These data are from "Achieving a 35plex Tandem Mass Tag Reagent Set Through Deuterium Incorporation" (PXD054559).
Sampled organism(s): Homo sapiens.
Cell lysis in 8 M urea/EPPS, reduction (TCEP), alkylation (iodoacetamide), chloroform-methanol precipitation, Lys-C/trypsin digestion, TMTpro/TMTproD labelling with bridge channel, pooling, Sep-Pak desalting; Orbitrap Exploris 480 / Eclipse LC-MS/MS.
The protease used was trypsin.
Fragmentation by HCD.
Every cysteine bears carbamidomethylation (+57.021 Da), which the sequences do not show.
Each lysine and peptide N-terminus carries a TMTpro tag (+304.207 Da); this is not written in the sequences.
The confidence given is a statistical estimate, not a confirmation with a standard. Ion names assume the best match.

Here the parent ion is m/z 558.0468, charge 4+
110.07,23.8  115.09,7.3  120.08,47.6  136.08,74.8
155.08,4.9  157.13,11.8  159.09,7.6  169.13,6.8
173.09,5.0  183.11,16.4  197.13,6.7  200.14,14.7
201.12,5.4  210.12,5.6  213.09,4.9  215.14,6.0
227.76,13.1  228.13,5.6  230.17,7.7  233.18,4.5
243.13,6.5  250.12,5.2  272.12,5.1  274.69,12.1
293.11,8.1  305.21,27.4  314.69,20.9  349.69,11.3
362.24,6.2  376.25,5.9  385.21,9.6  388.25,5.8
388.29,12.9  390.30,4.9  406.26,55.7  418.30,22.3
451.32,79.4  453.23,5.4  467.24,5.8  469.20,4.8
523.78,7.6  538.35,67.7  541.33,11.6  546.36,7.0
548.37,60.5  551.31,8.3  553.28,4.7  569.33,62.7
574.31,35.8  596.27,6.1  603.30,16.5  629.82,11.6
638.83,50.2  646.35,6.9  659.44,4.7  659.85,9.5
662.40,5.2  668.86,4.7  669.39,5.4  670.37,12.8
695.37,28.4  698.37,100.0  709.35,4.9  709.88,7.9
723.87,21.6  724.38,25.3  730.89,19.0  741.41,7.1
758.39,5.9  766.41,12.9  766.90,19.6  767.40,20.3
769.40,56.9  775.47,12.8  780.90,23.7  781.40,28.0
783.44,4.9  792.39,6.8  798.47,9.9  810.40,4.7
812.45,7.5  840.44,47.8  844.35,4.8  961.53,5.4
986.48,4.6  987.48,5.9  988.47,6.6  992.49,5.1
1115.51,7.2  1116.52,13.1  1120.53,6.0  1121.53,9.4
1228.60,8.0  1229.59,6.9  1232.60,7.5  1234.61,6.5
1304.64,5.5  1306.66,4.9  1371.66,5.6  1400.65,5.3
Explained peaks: -
Peptide call: not identified